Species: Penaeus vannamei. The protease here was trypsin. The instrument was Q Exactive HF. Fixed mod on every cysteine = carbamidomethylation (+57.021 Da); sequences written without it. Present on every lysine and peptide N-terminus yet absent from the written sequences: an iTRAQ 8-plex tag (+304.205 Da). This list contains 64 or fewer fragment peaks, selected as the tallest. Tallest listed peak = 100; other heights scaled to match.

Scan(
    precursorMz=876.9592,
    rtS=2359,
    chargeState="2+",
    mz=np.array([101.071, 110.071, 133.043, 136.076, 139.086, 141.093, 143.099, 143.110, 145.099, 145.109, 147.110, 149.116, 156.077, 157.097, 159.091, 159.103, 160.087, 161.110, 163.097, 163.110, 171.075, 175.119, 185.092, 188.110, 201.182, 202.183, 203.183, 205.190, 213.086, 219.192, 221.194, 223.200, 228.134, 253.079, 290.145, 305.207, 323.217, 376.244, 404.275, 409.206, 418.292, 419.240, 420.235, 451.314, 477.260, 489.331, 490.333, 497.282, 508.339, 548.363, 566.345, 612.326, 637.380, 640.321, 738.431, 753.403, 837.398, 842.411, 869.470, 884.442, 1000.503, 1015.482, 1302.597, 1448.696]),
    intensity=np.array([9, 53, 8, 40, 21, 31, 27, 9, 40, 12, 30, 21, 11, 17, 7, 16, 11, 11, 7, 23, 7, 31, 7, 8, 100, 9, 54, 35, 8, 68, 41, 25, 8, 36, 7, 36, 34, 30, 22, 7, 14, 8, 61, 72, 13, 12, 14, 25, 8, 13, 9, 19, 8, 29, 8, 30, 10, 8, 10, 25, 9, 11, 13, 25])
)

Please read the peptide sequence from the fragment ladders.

A neutral mass of 1751.904 Da follows from the precursor at m/z 876.9592 with charge 2+.

Reading from the C-terminal end, the y series starts at water plus a proton (19.018):
y1 451.314: +432.296 = K(+304.21)
y2 566.345: +115.031 = D
y3 637.380: +71.035 = A
y4 738.431: +101.051 = T
y5 869.470: +131.039 = M
y6 1000.503: +131.033 = M
From: last y ion; to: whole peptide (MH+); difference: 752.41 = a stretch that the mass alone does not identify

For the b series, read from the N-terminus and start from a proton (1.007):
b1 420.235: +419.228 = D with the terminal +304.21
b2 477.260: +57.025 = G
b3 640.321: +163.061 = Y
b4 753.403: +113.082 = L/I
b5 884.442: +131.039 = M
b6 1015.482: +131.040 = M
b? 1302.597: +287.115 = a gap that could be T + W
MH+ minus water minus the last b ion: 432.30 = K(+304.21)

It matches DGYLMMTADK, which is 1751.905 Da by calculation. The mass differences alone cannot distinguish L from I.

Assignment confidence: confident, 99%
Annotated peaks:
- imm(Y), 136.076
- b1, 420.235
- y1, 451.314
- b2, 477.260
- y2, 566.345
- a3, 612.326
- y3, 637.380
- b3, 640.321
- y4, 738.431
- b4, 753.403
- y5, 869.470
- b5, 884.442
- y6, 1000.503
- b6, 1015.482
- b9, 1302.597